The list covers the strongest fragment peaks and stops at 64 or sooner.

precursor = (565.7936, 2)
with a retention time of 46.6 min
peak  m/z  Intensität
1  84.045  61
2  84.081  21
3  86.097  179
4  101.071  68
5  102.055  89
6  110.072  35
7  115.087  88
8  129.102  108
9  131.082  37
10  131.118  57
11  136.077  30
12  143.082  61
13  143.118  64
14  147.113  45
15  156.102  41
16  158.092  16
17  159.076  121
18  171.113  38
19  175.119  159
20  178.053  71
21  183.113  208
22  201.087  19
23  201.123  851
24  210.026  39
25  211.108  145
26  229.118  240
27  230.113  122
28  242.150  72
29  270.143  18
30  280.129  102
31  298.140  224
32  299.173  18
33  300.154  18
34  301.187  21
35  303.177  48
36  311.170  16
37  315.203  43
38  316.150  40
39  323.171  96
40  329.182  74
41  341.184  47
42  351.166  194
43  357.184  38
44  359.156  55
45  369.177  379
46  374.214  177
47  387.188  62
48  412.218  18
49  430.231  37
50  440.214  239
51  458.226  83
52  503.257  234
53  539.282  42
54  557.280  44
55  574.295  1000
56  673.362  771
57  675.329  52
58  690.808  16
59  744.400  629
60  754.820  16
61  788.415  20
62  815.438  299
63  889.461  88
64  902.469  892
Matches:
1. EVSAAVAEAQR | near certain
Precursor error: -0.1 ppm; Matched intensity: 82%; Bonds covered: 9 of 10; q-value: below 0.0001; Protein: Pyocin protein (PA3866, Q9HXE0); Location: 394-404; Species: Pseudomonas aeruginosa; Measured neutral mass: 1129.573 Da
Assignments: 84.05: Imm-E-H2O, 101.07: Imm-Q, 102.06: a1, 115.09: int. AA-CO, 131.08: int. SA-CO, 143.08: int. AA, 143.12: int. AV-CO, 158.09: y1-NH3, 159.08: int. SA, 171.11: int. AV, 175.12: y1, 201.09: int. AE, 201.12: a2, 211.11: b2-H2O, 229.12: b2, 230.11: int. SAA, 242.15: int. AAV, 298.14: b3-H2O, 300.15: int. VAE, 303.18: y2, 316.15: b3, 329.18: int. VSAA, 369.18: b4-H2O, 374.21: y3, 387.19: b4, 430.23: a5, 440.21: b5-H2O, 458.23: b5, 503.26: y4, 539.28: b6-H2O, 557.28: p-NH3^2, 574.30: y5, 673.36: y6, 744.40: y7, 815.44: y8, 902.47: y9

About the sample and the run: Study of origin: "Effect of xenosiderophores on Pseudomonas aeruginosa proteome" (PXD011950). Taxon: Pseudomonas aeruginosa PAO1. Sample details: strain: PAO1; material: cell lysate; medium: iron-starvation medium. The digesting enzyme was trypsin. Tandem mass spectra were obtained on Q Exactive.